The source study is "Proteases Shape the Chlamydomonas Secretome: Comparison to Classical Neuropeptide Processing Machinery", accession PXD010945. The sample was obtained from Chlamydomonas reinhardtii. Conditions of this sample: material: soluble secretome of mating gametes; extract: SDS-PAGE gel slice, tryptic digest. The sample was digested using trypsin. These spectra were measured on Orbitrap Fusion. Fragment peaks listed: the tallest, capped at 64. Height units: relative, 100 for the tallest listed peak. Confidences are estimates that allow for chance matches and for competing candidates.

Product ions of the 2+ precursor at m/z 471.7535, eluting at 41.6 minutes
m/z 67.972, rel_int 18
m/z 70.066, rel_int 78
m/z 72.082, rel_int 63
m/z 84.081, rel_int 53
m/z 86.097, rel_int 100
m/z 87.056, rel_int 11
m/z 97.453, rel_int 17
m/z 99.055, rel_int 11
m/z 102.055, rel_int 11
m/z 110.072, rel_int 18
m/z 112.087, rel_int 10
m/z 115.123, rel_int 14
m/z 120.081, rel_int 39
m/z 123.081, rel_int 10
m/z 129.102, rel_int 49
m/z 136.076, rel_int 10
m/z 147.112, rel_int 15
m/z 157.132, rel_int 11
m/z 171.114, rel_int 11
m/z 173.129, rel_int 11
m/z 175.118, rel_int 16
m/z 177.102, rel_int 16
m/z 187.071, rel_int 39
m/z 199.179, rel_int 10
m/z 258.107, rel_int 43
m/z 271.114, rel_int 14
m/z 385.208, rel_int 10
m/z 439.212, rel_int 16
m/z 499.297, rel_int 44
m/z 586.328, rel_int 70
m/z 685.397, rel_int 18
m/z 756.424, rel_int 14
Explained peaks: 70.066 (imm P) | 72.082 (imm V) | 86.097 (imm L/I) | 87.056 (imm N) | 112.087 (imm R-NH3) | 171.114 (internal AV) | 175.118 (y1) | 187.071 (b2) | 258.107 (b3) | 499.297 (y4) | 586.328 (y5) | 685.397 (y6)
Ranking:
1. ADAVSPLNR - 0.99
PTMs: none; Molecular formula: C39H67N13O14; Monoisotopic mass: 941.4930 Da; Bonds covered: 5 of 8; Organism: Chlamydomonas reinhardtii; Order not fixed by the main ion series: A1-D2, P6-N8